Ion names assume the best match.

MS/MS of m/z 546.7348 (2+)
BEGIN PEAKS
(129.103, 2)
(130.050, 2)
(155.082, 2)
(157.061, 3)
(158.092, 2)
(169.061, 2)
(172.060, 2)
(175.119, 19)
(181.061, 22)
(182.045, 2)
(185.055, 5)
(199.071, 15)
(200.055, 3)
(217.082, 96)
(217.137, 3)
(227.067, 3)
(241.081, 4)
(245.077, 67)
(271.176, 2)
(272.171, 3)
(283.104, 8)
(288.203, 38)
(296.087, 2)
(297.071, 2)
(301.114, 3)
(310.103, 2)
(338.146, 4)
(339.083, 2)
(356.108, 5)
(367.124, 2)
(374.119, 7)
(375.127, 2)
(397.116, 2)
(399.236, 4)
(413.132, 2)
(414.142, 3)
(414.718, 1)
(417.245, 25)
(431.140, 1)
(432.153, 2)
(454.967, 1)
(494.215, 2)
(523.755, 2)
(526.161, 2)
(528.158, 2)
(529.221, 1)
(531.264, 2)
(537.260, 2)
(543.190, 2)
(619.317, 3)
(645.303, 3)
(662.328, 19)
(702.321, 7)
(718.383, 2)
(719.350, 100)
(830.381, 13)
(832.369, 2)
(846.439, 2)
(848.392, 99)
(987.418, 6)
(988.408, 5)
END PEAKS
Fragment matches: [(175.12, "y1"), (288.20, "y2"), (417.25, "y3"), (662.33, "y5"), (719.35, "y6"), (848.39, "y7"), (245.08, "b2"), (374.12, "b3"), (431.14, "b4"), (158.09, "y1-NH3"), (271.18, "y2-NH3"), (399.24, "y3-H2O"), (531.26, "y4-NH3"), (645.30, "y5-NH3"), (702.32, "y6-NH3"), (830.38, "y7-H2O"), (227.07, "b2-H2O"), (356.11, "b3-H2O"), (413.13, "b4-H2O"), (528.16, "b5-NH3"), (217.08, "a2"), (283.10, "internal-EGN-H2O"), (301.11, "internal-EGN"), (432.15, "internal-EGNM")]
Leading candidate: DEEGNMELR
Estimated confidence: 99%
Other candidates: none
Modified residues: none | Theoretical neutral mass: 1091.4553 Da | Mass error: -0.3 ppm | Measured neutral mass: 1091.455 Da | Order taken from the database: D1-E2, N5-M6

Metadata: Organism(s): Homo sapiens. Method used for fragmentation: HCD.